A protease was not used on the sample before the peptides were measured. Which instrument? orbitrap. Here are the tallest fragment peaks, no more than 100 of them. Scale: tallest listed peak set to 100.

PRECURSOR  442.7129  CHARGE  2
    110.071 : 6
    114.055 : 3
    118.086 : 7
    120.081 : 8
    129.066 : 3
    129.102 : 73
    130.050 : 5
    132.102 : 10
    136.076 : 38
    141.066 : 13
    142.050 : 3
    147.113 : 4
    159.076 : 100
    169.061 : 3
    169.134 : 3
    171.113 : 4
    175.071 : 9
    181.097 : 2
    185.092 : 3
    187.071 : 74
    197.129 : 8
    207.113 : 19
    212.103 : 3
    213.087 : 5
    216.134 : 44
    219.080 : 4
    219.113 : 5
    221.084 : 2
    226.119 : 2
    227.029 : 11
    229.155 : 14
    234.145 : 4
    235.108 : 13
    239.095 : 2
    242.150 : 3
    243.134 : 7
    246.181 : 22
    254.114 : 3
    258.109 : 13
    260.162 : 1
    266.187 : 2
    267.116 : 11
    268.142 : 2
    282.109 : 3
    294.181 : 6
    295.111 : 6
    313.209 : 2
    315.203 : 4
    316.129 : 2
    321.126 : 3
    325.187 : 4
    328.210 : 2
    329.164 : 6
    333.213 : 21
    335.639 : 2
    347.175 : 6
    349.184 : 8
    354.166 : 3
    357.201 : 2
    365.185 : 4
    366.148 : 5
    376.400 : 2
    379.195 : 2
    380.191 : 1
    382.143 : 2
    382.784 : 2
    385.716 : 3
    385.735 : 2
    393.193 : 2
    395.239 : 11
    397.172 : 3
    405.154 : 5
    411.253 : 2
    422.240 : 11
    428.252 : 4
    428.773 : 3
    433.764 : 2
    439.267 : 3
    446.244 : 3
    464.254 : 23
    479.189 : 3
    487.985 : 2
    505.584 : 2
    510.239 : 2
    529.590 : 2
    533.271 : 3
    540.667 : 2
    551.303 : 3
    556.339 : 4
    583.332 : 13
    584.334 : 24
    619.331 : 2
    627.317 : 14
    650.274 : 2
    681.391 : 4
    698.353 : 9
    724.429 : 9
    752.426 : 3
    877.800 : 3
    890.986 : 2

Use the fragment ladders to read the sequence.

The precursor has m/z 442.7129 and charge 2+, which gives a neutral mass of 883.411 Da.

The y ions, taken from the C-terminus, build up from water plus a proton (19.018):
y1 118.086: +99.068 = V
y2 246.181: +128.095 = K
y3 333.213: +87.032 = S
y4 464.254: +131.041 = M
y5 627.317: +163.063 = Y
y6 698.353: +71.036 = A
Last y -> MH+ (whole peptide): 186.07 = maybe W, or A + D, or E + G; order not shown

Reading the b ions from the N-terminus, with a proton (1.007) as the start:
b? 187.071: +186.064 = maybe W, or A + D, or E + G; order not shown
b? 258.109: +71.038 = A

Partial sequence: [gap 186.064]AYMSKV.

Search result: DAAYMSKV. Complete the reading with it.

- DA: calculated 186.064, observed 186.064
Total: 883.411 Da calculated, 883.411 Da from the precursor.

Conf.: near certain, 99%
Fragment matches:
mz,ion
118.086,y1
136.076,imm. Y
159.076,a2
169.061,b2-H2O
187.071,b2
207.113,AY-CO internal
216.134,SK internal
219.080,MS internal
229.155,y2-NH3
235.108,AY internal
246.181,y2
258.109,b3
267.116,YM-CO internal
295.111,YM internal
315.203,y3-H2O
329.164,MSK-H2O internal
333.213,y3
347.175,MSK internal
366.148,AYM internal
382.143,YMS internal
446.244,y4-H2O
464.254,y4
510.239,YMSK internal
627.317,y5
698.353,y6